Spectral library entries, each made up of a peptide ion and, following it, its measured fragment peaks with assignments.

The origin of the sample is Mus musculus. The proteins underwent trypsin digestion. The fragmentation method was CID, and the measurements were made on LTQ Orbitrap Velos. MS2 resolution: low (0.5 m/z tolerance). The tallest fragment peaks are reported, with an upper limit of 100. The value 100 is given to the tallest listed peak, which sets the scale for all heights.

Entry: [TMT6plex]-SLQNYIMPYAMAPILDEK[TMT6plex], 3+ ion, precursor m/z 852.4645
```text
807.14:100 = b12^2+
943.57:87 = y6
706.16:68 = b10^2+
944.55:57 = y6 isotope
1079.52:45 = b7
772.02:34
1016.50:30
948.50:30 = b6
739.07:29 = y11^2+
1080.56:27 = b7 isotope
841.44:25
689.31:24
913.10:24
771.38:21 = b11^2+
1014.59:21 = y7
968.71:20 = b15^2+
912.16:19 = b14^2+
620.41:18 = y3
580.10:18
1011.65:18
843.68:17
376.25:17 = y1
835.43:16 = b5
926.39:16
951.31:16
834.53:16
903.34:16
950.50:16
1006.75:14
473.04:14
628.68:14
990.25:13
837.84:13
808.19:13
911.02:13
833.01:13
969.62:13
1146.62:13
996.33:13
805.28:13
731.62:12
942.09:12
720.28:12
961.09:12
1266.51:12
973.57:12
1084.71:12
472.27:12 = y6^2+
942.85:12
891.61:12
816.62:11
733.55:11 = y4
507.86:11 = y7^2+
534.34:11
902.32:11
1613.69:11 = b12 isotope
814.67:11
992.22:11
825.50:10
670.51:10 = b9^2+
836.22:10
790.47:10
474.37:10
1067.28:10
820.31:10
1056.87:10
1015.61:10 = y7 isotope
729.65:10
1612.77:10 = b12
1137.25:9
1003.20:9
949.52:9 = b6 isotope
883.09:9
751.64:9
702.63:9
638.26:9
782.59:9
985.41:9
977.43:9
1064.16:8
739.79:8
871.90:8
1093.04:8
940.98:8
585.87:8
904.24:8
707.11:8
925.44:8 = y6-H2O
810.70:8
813.63:8
1005.70:8
1042.80:8
1026.78:8
964.56:8
756.97:8
935.25:8
900.59:8
1035.21:8
821.68:7
914.55:7
```
Probability correct: 0.99

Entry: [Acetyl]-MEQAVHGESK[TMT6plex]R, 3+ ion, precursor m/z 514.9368
```text
556.82:100 = y8^2+
451.24:90
471.84:81 = y6^2+
685.39:78 = y10^2+
620.88:67 = y9^2+
403.25:47 = y5^2+ or a3
457.28:40 = b10^3+ or y10^3+
408.41:33
445.62:25
502.19:23 = b4
508.96:21 = precursor-H2O^3+
505.96:18 = b9^2+
612.22:17 = y9-H2O^2+ or y9-NH3^2+
521.34:16 = y7^2+
676.48:16
493.35:13
667.84:11
310.23:9 = y3^2+
738.25:9 = b6
431.14:9 = b3
414.33:8 = y9^3+
258.10:8
385.64:8
240.01:7
451.99:7
303.09:7 = b2
503.30:6 = b4 isotope
174.04:6 = b1
684.62:6
557.83:5
500.88:5
498.99:4
506.80:4
601.34:4
686.36:4
496.99:4
924.52:3
311.17:3
485.01:3
693.44:3
473.26:3
482.23:3
483.10:3
621.98:3
497.63:3
371.55:2
436.42:2
320.11:2
230.09:2
488.90:2
641.48:2
494.21:2
694.44:2
471.23:2
504.20:2
871.38:2
499.83:2
484.14:2
872.53:2
677.70:2
547.23:2
612.95:2
788.33:2
548.26:2
314.80:2
690.64:2
374.88:2
376.35:1
439.65:1
248.09:1
509.96:1
522.39:1
478.34:1
456.43:1
237.08:1
175.15:1
409.32:1
404.39:1
805.38:1
382.19:1
505.02:1
477.07:1
329.13:1
507.68:1
453.08:1
288.32:1
887.48:1
495.20:1
470.01:1
487.49:1
388.43:1
458.25:1
620.27:1
595.24:1
498.27:1
486.80:1
712.39:1
874.48:1
603.76:1
490.60:1
```
Probability correct: 0.99